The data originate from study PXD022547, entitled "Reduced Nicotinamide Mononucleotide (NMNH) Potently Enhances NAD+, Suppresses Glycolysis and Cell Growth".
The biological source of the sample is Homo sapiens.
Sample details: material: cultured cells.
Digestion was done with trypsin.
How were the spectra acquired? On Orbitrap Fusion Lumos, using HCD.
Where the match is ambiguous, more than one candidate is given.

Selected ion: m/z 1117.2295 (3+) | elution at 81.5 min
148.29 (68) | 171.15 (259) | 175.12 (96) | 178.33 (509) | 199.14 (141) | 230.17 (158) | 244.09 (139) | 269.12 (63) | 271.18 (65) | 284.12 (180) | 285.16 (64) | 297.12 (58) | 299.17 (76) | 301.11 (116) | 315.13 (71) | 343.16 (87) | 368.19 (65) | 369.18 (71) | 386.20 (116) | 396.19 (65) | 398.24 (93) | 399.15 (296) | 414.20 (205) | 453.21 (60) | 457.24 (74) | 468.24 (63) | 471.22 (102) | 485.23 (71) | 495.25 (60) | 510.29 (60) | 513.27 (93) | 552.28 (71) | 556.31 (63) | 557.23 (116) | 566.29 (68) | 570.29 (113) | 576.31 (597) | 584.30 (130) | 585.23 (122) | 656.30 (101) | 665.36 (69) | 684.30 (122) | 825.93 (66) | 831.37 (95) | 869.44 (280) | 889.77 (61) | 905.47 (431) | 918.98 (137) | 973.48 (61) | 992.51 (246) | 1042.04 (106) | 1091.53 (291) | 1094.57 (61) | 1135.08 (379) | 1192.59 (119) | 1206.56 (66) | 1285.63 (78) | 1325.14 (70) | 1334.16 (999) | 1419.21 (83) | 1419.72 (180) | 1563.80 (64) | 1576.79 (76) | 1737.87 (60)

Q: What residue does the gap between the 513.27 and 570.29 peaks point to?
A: gap=57.02; residue=glycine (G); residue mass=57.02

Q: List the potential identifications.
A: VVADGAGLPGEDWVFVSSK(tmt)DADLTDTAQTR (confidence 0.99)

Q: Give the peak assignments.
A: 171.15 is a2, 175.12 is y1, 199.14 is b2, 230.17 is tag ion, 244.09 is int ADG, 284.12 is int PGE, 299.17 is int GAGL, 301.11 is int DGAG, 315.13 is int ADGA, 343.16 is int VADG, 399.15 is int PGED, 495.25 is b6-H2O, 513.27 is b6, 552.28 is b7-H2O, 570.29 is b7, 576.31 is y5, 585.23 is int PGEDW, 665.36 is b8-H2O, 684.30 is int PGEDWV, 825.93 is y13²⁺, 869.44 is y14²⁺, 905.47 is y8, 918.98 is y15²⁺, 992.51 is y16²⁺, 1042.04 is y17²⁺, 1091.53 is y10, 1135.08 is y18²⁺, 1192.59 is y19²⁺, 1206.56 is y11, 1285.63 is y21²⁺, 1325.14 is y22-H2O²⁺, 1334.16 is y22²⁺, 1419.21 is y24²⁺, 1419.72 is y24²⁺ 13C, 1737.87 is y14